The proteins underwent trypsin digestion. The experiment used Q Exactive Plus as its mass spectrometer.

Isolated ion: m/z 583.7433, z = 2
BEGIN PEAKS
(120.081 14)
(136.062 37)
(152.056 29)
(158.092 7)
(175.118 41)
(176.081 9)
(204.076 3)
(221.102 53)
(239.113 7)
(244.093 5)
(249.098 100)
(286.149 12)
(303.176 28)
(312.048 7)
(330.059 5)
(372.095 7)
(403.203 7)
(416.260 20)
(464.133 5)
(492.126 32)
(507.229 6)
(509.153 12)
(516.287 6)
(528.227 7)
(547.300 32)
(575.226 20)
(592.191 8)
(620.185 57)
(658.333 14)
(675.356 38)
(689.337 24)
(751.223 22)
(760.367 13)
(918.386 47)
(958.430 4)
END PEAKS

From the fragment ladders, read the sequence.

The precursor appears at m/z 583.7433 with charge 2+; its neutral mass is 1165.472 Da.

y ions: C-terminus first, starting mass water plus a proton (19.018):
y1 175.118: +156.100 = R
y2 303.176: +128.058 = Q
y3 416.260: +113.084 = L/I
y4 547.300: +131.040 = M
y5 675.356: +128.056 = Q
y6 918.386: +243.030 = Y(+79.97)
Delta mass, final y ion to intact peptide (MH+): 248.09 = a gap that fits M(+15.99) + T (order open)

b-ion ladder, read starting at the N-terminus, from a single proton (1.007):
b2 249.098: +248.091 = a gap that fits M(+15.99) + T (order open)
b3 492.126: +243.028 = Y(+79.97)
b4 620.185: +128.059 = Q
b5 751.223: +131.038 = M
Beyond the last b ion, up to the whole peptide (MH+, less water): 397.25 = a gap, left open

The steps fix <gap 248.091>Y[Phospho]QMLQR, where a mass stands for residues that they leave open. L is written for L/I.

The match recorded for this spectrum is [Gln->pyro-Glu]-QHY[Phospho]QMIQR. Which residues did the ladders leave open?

[Gln->pyro-Glu]-QH weighs 248.091, for the gap of 248.091.
Its calculated mass is 1165.474 Da, and the precursor gives 1165.472.

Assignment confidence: 0.99
What each peak is: {"y(1)-NH3": 158.092, "y(1)": 175.118, "a(2)": 221.102, "b(2)": 249.098, "y(2)-NH3": 286.149, "y(2)": 303.176, "int. Y[Phospho]Q": 372.095, "y(3)": 416.260, "a(3)": 464.133, "b(3)": 492.126, "int. HY[Phospho]Q": 509.153, "y(7)^2": 528.227, "y(4)": 547.300, "p-NH3^2": 575.226, "a(4)": 592.191, "b(4)": 620.185, "y(5)-NH3": 658.333, "y(5)": 675.356, "b(5)": 751.223, "y(6)": 918.386}